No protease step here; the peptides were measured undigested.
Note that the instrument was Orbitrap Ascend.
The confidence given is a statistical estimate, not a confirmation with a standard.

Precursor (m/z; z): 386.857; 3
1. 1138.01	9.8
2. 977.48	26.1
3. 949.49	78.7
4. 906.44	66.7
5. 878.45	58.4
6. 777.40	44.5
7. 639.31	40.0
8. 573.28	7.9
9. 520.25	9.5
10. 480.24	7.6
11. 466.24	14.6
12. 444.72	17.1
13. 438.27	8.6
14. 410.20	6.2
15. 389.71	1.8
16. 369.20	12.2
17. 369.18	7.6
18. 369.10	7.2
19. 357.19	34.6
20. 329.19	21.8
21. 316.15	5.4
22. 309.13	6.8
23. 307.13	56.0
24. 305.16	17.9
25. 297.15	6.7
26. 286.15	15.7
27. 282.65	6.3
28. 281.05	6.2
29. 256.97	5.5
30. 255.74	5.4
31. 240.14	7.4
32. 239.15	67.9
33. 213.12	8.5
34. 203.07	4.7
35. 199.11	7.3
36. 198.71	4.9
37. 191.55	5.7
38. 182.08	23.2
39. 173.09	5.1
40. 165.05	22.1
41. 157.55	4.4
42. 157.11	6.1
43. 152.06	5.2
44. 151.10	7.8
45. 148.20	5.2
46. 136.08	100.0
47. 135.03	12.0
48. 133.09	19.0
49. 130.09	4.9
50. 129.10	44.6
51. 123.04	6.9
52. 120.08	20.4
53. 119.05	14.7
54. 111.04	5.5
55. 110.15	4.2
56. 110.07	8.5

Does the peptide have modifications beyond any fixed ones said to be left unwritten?
No modification to report.

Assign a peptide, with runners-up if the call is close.
1. REAYTREAY 0.99

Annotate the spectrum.
182.08 -> y1; 639.31 -> y5; 286.15 -> b2; 357.19 -> b3; 520.25 -> b4; 777.40 -> b6; 906.44 -> b7; 977.48 -> b8; 444.72 -> b7-18^2; 480.24 -> b8-18^2; 329.19 -> a3; 878.45 -> a7; 949.49 -> a8; 136.08 -> immonium Y

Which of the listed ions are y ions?
y1 and y5.

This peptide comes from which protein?
APC membrane recruitment protein 1 (AMER1, Q5JTC6), residues 596 to 604.

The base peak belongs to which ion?
At m/z 136.08: immonium Y, corresponding to the immonium ion of tyrosine.

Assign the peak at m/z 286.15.
The peak at m/z 286.15 belongs to b2, i.e. the first 2 residues (RE), charge 1+.